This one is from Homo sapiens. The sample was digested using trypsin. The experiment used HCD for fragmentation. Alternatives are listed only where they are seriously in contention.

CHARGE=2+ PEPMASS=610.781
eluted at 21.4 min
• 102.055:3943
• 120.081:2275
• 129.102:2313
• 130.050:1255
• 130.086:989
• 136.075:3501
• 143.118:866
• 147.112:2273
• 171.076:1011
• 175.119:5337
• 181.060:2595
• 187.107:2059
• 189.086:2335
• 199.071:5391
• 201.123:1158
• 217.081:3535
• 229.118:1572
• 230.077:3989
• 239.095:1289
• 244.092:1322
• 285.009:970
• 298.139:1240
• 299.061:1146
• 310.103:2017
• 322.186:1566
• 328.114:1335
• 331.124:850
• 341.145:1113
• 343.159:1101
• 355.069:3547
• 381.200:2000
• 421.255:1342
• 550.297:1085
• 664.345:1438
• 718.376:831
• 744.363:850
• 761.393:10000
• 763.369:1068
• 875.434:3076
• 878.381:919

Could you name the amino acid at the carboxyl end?
Residue: arginine (R).

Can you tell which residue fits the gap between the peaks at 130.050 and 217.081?
The difference is 87.031, which corresponds to serine (S), residue mass 87.032.

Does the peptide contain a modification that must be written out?
Reportable modification: yes; acetylation on the N-terminus.

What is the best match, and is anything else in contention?
(+42.01)-SSENPNEVFR
Conf.: very high

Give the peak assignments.
- y1, 175.12
- y2, 322.19
- y3, 421.26
- y4, 550.30
- y5, 664.35
- y6, 761.39
- y6++, 381.20
- y7, 875.43
- b1, 130.05
- b2, 217.08
- y6-NH3, 744.36
- b2-H2O, 199.07
- b3-H2O, 328.11
- a1, 102.06
- a2, 189.09
- internal-EV-CO, 201.12
- internal-EV, 229.12
- internal-EN, 244.09
- internal-SEN, 331.12
- internal-ENP, 341.15
- internal-NEV, 343.16
- immonium F, 120.08

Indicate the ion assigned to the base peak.
That peak, m/z 761.393, is y6: the last 6 residues (PNEVFR), charge 1+.